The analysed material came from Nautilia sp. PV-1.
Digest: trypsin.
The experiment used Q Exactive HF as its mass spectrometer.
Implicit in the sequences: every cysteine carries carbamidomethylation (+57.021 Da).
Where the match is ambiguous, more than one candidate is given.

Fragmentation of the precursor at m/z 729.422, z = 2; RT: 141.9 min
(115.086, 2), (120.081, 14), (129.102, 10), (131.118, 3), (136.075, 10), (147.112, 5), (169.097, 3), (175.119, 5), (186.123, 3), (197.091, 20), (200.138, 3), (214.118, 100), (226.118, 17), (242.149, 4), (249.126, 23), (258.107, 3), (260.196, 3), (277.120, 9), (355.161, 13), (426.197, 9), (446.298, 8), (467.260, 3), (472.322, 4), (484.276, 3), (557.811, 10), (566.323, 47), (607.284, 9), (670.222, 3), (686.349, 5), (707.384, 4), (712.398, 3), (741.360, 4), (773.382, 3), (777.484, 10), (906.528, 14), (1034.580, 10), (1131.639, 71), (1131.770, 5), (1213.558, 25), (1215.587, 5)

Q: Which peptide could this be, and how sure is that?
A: VNIPQEAFLSVLK
Reliability: 99%
Lower-ranked matches: nothing close

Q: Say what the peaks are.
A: 120.081 [immonium F], 129.102 [y1-H2O], 147.112 [y1], 186.123 [a2], 197.091 [b2-NH3], 214.118 [b2], 226.118 [internal PQ], 258.107 [internal QE], 260.196 [y2], 355.161 [internal PQE], 426.197 [internal PQEA], 446.298 [y4], 557.811 [y10-NH3++], 566.323 [y10++], 686.349 [internal PQEAFL], 777.484 [y7], 906.528 [y8], 1034.580 [y9], 1131.639 [y10]

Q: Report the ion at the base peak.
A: The peak at m/z 214.118 comes from b2, that is, the first 2 residues (VN), charge 1+.

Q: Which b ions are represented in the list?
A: b2.

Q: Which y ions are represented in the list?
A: y1, y2, y4, y7, y8, y9 and y10.

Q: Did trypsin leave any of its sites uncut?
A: None.